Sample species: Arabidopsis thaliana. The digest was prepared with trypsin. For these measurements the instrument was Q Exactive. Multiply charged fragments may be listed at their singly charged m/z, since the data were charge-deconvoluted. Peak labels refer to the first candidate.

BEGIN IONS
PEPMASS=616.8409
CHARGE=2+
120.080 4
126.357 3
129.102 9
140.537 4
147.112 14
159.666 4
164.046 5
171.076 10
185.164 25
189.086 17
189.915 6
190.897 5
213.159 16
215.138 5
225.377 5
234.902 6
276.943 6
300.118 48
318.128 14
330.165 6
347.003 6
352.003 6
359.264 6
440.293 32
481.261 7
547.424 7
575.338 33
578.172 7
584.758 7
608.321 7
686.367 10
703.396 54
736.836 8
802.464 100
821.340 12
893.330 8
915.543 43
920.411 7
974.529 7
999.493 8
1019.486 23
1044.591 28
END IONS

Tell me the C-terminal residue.
Lysine (K).

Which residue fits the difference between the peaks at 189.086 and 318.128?
Observed difference: 129.042. Matching residue: glutamate (E). Residue mass: 129.043.

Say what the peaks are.
y7 (802.464); y6 (703.396); b3-18 (300.118); y8 (915.543); y5 (575.338); y9 (1044.591); internal-LV-28 (185.164); b2 (189.086); internal-LV (213.159); b3 (318.128); y1 (147.112); y6-17 (686.367); b2-18 (171.076); y1-18 (129.102); prec-17^2+ (608.321); internal-SEL (330.165); y3 (359.264)

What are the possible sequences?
{"TSELVQSELVK": "99%"}

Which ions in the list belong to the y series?
y1, y3, y5, y6, y7, y8 and y9.

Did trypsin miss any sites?
None.

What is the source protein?
Mediator of RNA polymerase II transcription subunit 14 (MED14, Q9SR02), residues 806 to 816 (not unique: other genes encoding it, 1).